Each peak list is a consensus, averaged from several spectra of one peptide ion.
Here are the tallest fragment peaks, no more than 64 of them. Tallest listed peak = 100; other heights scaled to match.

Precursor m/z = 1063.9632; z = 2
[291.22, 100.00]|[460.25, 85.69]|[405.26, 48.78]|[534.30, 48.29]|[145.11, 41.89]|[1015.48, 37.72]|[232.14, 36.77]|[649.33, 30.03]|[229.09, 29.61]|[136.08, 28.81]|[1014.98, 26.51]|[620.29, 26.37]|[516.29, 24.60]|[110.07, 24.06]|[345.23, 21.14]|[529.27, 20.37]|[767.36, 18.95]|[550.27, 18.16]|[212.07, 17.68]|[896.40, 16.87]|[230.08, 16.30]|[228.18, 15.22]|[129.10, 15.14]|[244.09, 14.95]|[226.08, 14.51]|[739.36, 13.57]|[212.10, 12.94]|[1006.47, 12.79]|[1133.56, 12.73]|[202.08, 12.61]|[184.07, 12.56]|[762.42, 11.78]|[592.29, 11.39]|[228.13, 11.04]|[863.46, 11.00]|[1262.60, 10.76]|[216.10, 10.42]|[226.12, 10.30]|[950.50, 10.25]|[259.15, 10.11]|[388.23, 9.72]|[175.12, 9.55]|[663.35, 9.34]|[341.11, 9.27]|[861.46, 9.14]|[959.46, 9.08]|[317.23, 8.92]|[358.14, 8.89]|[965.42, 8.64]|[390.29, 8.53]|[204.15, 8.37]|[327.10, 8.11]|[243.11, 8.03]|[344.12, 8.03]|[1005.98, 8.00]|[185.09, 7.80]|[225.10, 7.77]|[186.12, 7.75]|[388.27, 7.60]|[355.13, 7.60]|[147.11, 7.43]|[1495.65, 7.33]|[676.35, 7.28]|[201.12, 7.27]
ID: (itraq4)-SIDC(cam)FES(ph)NSTIDENK(itraq4)
Chance of being right: 90%
Other contenders: (itraq4)-SIDC(cam)FESNS(ph)TIDENK(itraq4) (prob. 5%)
Positional isomers that this scan does not fully resolve.
Modifications: an iTRAQ 4-plex tag on the N-terminus, carbamidomethylation on C4, phosphorylation on S7 and an iTRAQ 4-plex tag on K15
Molecular formula: C79[13C]6H136N21[15N]2O36PS
Explained intensity: 65%
Backbone bonds with an ion: 13 of 14
Peak labels (best match):
291.22	y1+
405.26	y2+
534.30	y3+
649.33	y4+
762.42	y5+
863.46	y6+
950.50	y7+
232.14	b1+
345.23	b2+
460.25	b3+
620.29	b4+
767.36	b5+
896.40	b6+
388.23	y2-NH3+
516.29	y3-H2O+
1133.56	y9-H3PO4+
1262.60	y10-H3PO4+
965.42	b7-H3PO4+
1495.65	b12-H3PO4+
204.15	a1+
317.23	a2+
592.29	a4+
739.36	a5+
1014.98	prec-H3PO4++
184.07	int NS-H2O
202.08	int NS
216.10	int EN-CO
226.08	int EN-H2O
244.09	int EN
145.11	intact tag
1015.48	prec-H3PO4++ 13C

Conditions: Material from Plasmodium falciparum was analysed. Fragmentation type: HCD.